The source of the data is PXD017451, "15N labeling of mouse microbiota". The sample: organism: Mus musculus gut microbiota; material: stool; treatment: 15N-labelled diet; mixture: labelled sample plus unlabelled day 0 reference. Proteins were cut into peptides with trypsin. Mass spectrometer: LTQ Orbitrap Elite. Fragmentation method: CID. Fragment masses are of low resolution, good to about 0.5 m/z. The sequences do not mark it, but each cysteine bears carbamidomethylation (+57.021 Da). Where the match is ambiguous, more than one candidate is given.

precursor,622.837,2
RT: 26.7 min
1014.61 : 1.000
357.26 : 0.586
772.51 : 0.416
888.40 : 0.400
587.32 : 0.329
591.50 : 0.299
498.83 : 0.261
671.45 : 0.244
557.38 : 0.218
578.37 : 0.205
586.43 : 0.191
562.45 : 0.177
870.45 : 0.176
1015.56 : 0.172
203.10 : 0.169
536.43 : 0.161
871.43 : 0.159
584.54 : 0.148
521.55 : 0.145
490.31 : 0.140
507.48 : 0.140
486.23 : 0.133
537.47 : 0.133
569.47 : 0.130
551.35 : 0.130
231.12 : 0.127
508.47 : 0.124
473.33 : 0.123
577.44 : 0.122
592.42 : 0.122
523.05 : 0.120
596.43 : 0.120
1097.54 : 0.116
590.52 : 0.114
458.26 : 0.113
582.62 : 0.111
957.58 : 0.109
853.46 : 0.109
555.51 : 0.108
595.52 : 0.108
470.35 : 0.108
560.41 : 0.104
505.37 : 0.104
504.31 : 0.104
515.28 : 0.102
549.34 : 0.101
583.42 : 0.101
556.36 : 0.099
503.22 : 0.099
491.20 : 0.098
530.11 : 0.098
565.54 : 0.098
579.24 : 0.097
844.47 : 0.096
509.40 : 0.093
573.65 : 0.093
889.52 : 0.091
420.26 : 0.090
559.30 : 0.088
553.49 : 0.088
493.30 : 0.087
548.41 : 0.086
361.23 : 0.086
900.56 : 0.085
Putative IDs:
1. MVGGQTSNIPLK (very strong, 99%)
PTMs: none
Molecular formula: C53H93N15O17S
Explained intensity: 38%
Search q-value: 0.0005
Measured neutral mass: 1243.659 Da
Fragment matches:
y10 1014.61
y3 357.26
y7 772.51
b9 888.40
y6 671.45
b9-H2O 870.45
y10+i 1015.56
a2 203.10
y5 584.54
b2 231.12
b5 473.33
y9 957.58
y4 470.35
b9+i 889.52
y8 900.56